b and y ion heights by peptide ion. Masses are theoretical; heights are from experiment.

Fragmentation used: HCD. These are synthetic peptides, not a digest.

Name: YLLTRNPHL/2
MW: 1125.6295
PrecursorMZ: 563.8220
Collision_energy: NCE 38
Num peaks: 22
132.102 3 y1
269.161 32 y2
277.155 44 b2
324.197 1 b5^2
366.214 25 y3
369.206 5 y6^2
381.219 6 b6^2
390.239 2 b3
425.748 12 y7^2
429.745 3 b7^2
480.257 3 y4
482.290 9 y8^2
491.286 1 b4
498.275 3 b8^2
636.358 11 y5
647.388 17 b5
737.405 63 y6
761.430 78 b6
850.489 100 y7
858.483 7 b7
963.573 26 y8
995.542 3 b8

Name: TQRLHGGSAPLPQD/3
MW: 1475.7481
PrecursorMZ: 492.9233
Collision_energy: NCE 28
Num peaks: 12
134.045 10 y1
262.103 7 y2
359.156 44 y3
375.704 2 b7^2
419.220 4 b8^2
454.738 54 b9^2
503.265 35 b10^2
559.807 100 b11^2
608.333 4 b12^2
636.358 3 b5
688.357 2 y13^2
908.470 13 b9

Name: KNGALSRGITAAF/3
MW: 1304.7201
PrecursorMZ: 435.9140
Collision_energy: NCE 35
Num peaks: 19
166.086 100 y1
237.123 10 y2
243.145 3 b2
300.167 1 b3
364.214 1 b7^2
371.204 1 b4
392.725 2 b8^2
449.267 4 b9^2
468.269 1 y9^2
484.288 1 b5
499.791 11 b10^2
503.788 1 y10^2
535.309 16 b11^2
570.828 5 b12^2
727.421 1 b7
784.442 1 b8
897.526 1 b9
998.574 1 b10
1069.611 1 b11

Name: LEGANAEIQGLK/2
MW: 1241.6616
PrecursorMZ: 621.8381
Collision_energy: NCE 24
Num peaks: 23
147.113 11 y1
243.134 72 b2
260.197 1 y2
300.155 19 b3
317.218 13 y3
371.193 11 b4
436.745 4 y8^2
445.277 10 y4
485.235 6 b5
500.775 7 y10^2
556.273 5 b6
558.361 14 y5
565.296 16 y11^2
685.315 4 b7
687.404 27 y6
758.441 23 y7
798.399 2 b8
872.484 39 y8
926.458 2 b9
943.521 9 y9
1000.542 100 y10
1096.563 2 b11
1129.585 10 y11

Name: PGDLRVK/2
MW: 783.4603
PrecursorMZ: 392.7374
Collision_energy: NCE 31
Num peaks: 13
147.113 11 y1
155.081 9 b2
246.181 3 y2
258.187 2 y4^2
270.108 8 b3
270.150 5 b5^2
315.700 2 y5^2
344.211 3 y6^2
402.282 3 y3
515.366 69 y4
539.294 6 b5
630.393 21 y5
687.415 100 y6

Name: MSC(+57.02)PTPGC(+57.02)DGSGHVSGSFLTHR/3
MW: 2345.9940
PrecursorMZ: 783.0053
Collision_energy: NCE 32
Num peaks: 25
175.119 12 y1
219.080 3 b2
312.178 5 y2
379.110 8 b3
413.226 6 y3
526.310 2 y4
570.799 2 y10^2
671.337 5 y13^2
673.378 2 y5
728.850 2 y14^2
760.410 2 y6
808.865 6 y15^2
817.432 7 y7
837.376 10 y16^2
885.902 100 y17^2
904.464 35 y8
936.426 11 y18^2
984.953 19 y19^2
1003.532 14 y9
1140.591 6 y10
1197.612 5 y11
1284.644 2 y12
1341.666 9 y13
1456.693 3 y14
1770.798 2 y17

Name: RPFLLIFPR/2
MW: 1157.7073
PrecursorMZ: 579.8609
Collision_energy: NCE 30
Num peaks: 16
175.119 19 y1
254.161 3 b2
272.172 12 y2
314.202 2 b5^2
419.240 8 y3
501.810 10 y8^2
514.314 2 b4
532.324 7 y4
627.398 12 b5
645.408 10 y5
740.482 28 b6
758.492 12 y6
887.550 51 b7
905.561 13 y7
984.603 12 b8
1002.614 100 y8

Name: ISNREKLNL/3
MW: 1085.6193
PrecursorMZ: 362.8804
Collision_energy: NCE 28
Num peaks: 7
132.102 45 y1
246.145 11 y2
364.706 11 b6^2
443.759 7 y7^2
478.270 15 b8^2
487.275 100 y8^2
728.405 18 b6